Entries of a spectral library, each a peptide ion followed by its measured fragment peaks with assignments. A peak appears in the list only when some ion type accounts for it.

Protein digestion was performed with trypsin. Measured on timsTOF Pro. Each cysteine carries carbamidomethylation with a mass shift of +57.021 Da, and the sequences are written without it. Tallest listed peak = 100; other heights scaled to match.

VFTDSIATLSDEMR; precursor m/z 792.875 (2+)
219.146  4 a2
247.140  6 b2
304.109  4 internal TDS
348.189  6 b3
417.197  4 internal TDSI
435.200  8 y3
445.207  8 b4-18
451.176  6 internal FTDS
463.217  6 b4
532.235  20 b5-18
550.240  25 b5
637.254  38 y5
645.320  26 b6-18
663.324  9 b6
734.365  8 b7
750.338  32 y6
783.872  31 prec-18(2+)
817.401  7 b8-18
851.384  71 y7
904.410  5 y8-18
922.420  100 y8
930.486  5 b9-18
1035.508  26 y9
1122.535  9 y10
1237.559  15 y11
1320.604  4 y12-18
1338.601  15 y12
ID confidence: near certain

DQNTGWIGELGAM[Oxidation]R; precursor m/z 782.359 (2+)
244.087  9 b2
322.150  4 y2
358.131  13 b3
441.170  6 b4-18
450.208  16 y4
459.178  12 b4
498.191  5 b5-18
516.195  16 b5
563.289  38 y5
674.277  12 a6
684.266  4 b6-18
685.252  26 b6-17
685.356  21 y7-64
692.330  15 y6
702.276  21 b6
749.351  100 y7
773.352  11 prec-18(2+)
797.350  8 b7-18
798.437  8 y8-64
815.358  6 b7
862.436  54 y8
1048.509  4 y9
1105.535  25 y10
1206.585  9 y11
1320.621  9 y12
ID confidence: near certain